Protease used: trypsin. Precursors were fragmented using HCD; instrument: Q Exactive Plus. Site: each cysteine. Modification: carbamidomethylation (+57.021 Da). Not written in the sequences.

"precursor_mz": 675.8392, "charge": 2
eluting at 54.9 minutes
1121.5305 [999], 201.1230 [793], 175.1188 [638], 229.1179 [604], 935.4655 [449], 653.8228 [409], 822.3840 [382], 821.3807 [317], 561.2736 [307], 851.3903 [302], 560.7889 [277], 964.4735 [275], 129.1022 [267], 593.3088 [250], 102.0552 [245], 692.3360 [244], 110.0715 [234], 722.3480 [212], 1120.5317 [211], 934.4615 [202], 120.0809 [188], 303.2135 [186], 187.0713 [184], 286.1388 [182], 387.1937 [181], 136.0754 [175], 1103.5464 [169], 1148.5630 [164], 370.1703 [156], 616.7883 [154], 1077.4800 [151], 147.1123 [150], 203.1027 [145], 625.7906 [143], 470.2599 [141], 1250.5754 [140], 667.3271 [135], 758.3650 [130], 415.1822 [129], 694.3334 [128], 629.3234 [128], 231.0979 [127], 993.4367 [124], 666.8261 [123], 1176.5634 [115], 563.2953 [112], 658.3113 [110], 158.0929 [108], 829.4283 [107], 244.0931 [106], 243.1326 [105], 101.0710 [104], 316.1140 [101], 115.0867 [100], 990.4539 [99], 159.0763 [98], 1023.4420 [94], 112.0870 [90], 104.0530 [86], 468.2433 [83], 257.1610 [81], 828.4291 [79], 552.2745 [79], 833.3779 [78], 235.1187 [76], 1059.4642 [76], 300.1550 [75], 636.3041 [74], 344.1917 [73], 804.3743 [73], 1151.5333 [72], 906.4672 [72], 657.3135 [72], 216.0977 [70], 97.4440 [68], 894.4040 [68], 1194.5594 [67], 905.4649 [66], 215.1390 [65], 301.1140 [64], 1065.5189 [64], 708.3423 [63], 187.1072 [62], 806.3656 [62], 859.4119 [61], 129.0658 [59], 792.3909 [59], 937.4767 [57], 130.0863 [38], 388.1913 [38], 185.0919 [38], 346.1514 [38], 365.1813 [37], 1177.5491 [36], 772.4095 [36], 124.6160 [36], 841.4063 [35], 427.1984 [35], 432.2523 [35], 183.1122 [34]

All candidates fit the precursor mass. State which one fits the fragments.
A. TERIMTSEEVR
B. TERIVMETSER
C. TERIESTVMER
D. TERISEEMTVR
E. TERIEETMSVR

E: TERIEETMSVR. Matched b and y ion counts: 8 for A, 7 for B, 9 for C, 8 for D and 14 for E.

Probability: 0.99
Matched peaks: 175.1188 is y1, 851.3903 is y7, 560.7889 is y9^2, 964.4735 is y8, 593.3088 is y5, 102.0552 is E immonium, 722.3480 is y6, 387.1937 is b3, 1103.5464 is y9-NH3, 1148.5630 is a10, 370.1703 is b3-NH3, 1077.4800 is b9, 203.1027 is a2, 667.3271 is parent-NH3^2, 758.3650 is b6, 629.3234 is b5, 231.0979 is b2, 666.8261 is parent-H2O^2, 1176.5634 is b10, 158.0929 is y1-NH3, 990.4539 is b8, 112.0870 is R-NH3 immonium, 104.0530 is M immonium, 257.1610 is y2-NH3, 552.2745 is y9-NH3^2, 833.3779 is y7-H2O, 1059.4642 is b9-H2O, 344.1917 is y3-NH3, 859.4119 is b7, 841.4063 is b7-H2O